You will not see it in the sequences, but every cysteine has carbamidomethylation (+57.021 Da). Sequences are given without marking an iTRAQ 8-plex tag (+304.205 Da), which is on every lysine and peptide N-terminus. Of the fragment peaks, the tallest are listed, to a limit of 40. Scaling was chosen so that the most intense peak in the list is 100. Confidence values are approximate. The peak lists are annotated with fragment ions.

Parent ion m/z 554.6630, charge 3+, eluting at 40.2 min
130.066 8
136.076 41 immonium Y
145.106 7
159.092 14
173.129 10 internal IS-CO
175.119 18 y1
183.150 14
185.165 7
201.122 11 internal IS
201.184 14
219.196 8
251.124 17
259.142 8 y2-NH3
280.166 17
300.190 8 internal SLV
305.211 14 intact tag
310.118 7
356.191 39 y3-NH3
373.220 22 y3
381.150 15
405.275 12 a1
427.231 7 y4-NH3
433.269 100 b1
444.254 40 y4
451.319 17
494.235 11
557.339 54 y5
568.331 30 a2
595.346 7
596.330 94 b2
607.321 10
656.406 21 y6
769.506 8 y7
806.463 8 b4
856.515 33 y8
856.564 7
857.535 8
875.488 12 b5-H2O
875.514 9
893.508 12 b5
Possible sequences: {"QYPISLVLAPTR": 0.99}
Modifications: only the fixed ones
Theoretical neutral mass: 1660.9819 Da
Matched intensity: 75%
Neutral mass: 1660.967 Da
Stretches of unproven order: P3-I4, P10-T11

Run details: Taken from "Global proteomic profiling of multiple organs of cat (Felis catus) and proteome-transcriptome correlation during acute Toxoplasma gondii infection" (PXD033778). Organism: Felis catus. The sample: time: 7 days post-infection. The peptides result from digestion with trypsin. Measurements were performed with TripleTOF 5600 as the instrument.